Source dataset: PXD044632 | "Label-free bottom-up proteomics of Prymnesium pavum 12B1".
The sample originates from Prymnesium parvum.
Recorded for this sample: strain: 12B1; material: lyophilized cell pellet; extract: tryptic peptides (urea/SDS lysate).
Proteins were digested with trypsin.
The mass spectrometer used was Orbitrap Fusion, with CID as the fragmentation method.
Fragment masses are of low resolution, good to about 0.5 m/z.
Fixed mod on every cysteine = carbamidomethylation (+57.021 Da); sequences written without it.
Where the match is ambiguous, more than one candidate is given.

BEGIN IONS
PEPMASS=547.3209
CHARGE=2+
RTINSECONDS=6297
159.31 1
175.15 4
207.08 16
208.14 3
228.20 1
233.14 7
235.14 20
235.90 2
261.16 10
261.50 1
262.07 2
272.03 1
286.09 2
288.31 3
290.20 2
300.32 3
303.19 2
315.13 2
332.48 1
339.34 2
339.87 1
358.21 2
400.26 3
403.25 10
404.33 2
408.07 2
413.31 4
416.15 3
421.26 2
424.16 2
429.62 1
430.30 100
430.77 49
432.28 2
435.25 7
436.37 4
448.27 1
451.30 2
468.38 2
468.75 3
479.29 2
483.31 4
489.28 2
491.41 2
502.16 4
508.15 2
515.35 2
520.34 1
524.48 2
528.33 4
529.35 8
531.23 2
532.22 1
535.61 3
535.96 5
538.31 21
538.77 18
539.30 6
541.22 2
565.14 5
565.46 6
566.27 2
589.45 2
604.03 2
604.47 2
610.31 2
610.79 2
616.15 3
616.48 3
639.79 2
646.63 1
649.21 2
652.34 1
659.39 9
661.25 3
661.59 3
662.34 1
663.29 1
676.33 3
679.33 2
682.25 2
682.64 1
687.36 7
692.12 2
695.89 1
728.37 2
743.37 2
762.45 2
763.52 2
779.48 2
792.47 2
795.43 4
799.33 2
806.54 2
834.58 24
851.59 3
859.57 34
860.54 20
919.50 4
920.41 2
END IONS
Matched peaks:
ion	m/z
y1	175.15
a2	207.08
b2	235.14
y2	288.31
y7^2	430.30
y3	435.25
b5-H2O	528.33
p-H2O^2	538.31
b6	659.39
y6	762.45
b7	806.54
y7	859.57
y7+i	860.54
b8	919.50
b8+i	920.41
Hits:
1. AYPTLLFLR	confident, 98%
Molecular formula: C54H84N12O12
Precursor error: -5.4 ppm
Matched intensity: 45%
Bond coverage: 5 of 8
Measured neutral mass: 1092.627 Da
Order not shown by the fragments: A1-Y2, T4-L6